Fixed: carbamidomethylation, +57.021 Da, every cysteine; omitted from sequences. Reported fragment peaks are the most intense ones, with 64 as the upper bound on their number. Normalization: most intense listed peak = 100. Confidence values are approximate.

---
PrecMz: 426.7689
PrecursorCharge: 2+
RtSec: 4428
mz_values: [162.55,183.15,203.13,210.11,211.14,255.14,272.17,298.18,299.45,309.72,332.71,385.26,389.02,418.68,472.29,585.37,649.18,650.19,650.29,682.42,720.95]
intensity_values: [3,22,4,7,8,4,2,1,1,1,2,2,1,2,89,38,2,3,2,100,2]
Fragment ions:
- 183.15: internal-IP-CO
- 211.14: internal-IP
- 255.14: y2-NH3
- 272.17: y2
- 298.18: internal-PIS
- 332.71: y6-H2O++
- 385.26: y3
- 472.29: y4
- 585.37: y5
- 682.42: y6
Ranking:
* GIPISLPR, 0.99
Share of listed intensity explained: 90% | Bond coverage: 5 of 7 | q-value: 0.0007 | Order not shown by the fragments: G1-I2, P7-R8

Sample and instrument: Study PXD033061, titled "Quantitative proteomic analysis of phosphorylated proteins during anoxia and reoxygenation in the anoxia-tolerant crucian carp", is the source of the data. The sample derives from Carassius carassius. Recorded for this sample: material: brain; extract: phosphopeptides (TiO2 enrichment). The peptides result from digestion with trypsin. The instrument was Q Exactive.